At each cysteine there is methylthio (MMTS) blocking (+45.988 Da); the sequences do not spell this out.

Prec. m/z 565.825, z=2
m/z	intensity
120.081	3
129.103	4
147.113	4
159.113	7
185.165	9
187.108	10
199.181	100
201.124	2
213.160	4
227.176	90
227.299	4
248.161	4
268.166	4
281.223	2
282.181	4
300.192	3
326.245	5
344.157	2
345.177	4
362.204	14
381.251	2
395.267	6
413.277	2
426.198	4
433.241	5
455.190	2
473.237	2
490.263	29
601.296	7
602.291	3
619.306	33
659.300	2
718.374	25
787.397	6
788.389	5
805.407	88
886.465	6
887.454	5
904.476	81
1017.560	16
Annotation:
147.113 y1+ +K
248.161 y2+ +T
362.204 y3+ +N
433.241 y4+ +A
490.263 y5+ +G
619.306 y6+ +E
718.374 y7+ +V
805.407 y8+ +S
904.476 y9+ +V
1017.560 y10+ +L
227.176 b2+ +IL
326.245 b3+ +V
413.277 b4+ +S
129.103 y1-H2O+
345.177 y3-NH3+
473.237 y5-NH3+
601.296 y6-H2O+
787.397 y8-H2O+
886.465 y9-H2O+
887.454 y9-NH3+
395.267 b4-H2O+
199.181 a2+
159.113 internal-VS-CO
185.165 internal-LV-CO
187.108 internal-VS
213.160 internal-LV
282.181 internal-LVS-H2O
300.192 internal-LVS
344.157 internal-GANT
Best match: ILVSVEGANTK (prob. 0.99)
Formula: C49H87N13O17; Backbone bonds with an ion: 10 of 10; Neutral mass: 1129.635 Da; Order taken from the database: none

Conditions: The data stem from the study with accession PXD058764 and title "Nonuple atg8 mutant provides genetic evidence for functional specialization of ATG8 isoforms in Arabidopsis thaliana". The sample was obtained from Arabidopsis thaliana. Sample conditions: strain: Col-0; material: seedlings, 7-day-old; extract: streptavidin pull-down of biotinylated proteins, on-bead trypsin digest. Protein digestion was performed with trypsin. Acquisition: HCD on Orbitrap Exploris 480.